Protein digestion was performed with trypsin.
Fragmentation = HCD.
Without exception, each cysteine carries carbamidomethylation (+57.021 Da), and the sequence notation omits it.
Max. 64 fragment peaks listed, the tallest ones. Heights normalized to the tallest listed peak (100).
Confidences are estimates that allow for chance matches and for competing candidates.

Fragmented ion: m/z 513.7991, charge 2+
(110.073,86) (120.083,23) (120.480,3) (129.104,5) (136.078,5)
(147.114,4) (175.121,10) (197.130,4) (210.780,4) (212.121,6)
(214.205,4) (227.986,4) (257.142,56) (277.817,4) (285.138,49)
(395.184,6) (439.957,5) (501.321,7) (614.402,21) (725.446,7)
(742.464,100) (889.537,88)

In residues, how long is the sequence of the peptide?
It contains 8 residues.

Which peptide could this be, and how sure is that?
* HFQLNVLR	99%

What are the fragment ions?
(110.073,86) [immonium H] (120.083,23) [immonium F] (120.480,3) [unknown] (129.104,5) [unknown] (136.078,5) [unknown]
(147.114,4) [unknown] (175.121,10) [y1] (197.130,4) [unknown] (210.780,4) [unknown] (212.121,6) [unknown]
(214.205,4) [unknown] (227.986,4) [unknown] (257.142,56) [a2] (277.817,4) [unknown] (285.138,49) [b2]
(395.184,6) [b3-H2O] (439.957,5) [unknown] (501.321,7) [y4] (614.402,21) [y5] (725.446,7) [y6-NH3]
(742.464,100) [y6] (889.537,88) [y7]

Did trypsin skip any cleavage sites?
Zero.

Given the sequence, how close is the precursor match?
The m/z should be 513.7958 in theory, so the error is +6.4 ppm.

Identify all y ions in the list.
y1, y4, y5, y6 and y7.

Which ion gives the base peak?
The m/z 742.464 peak is y6, meaning the last 6 residues (QLNVLR), charge 1+.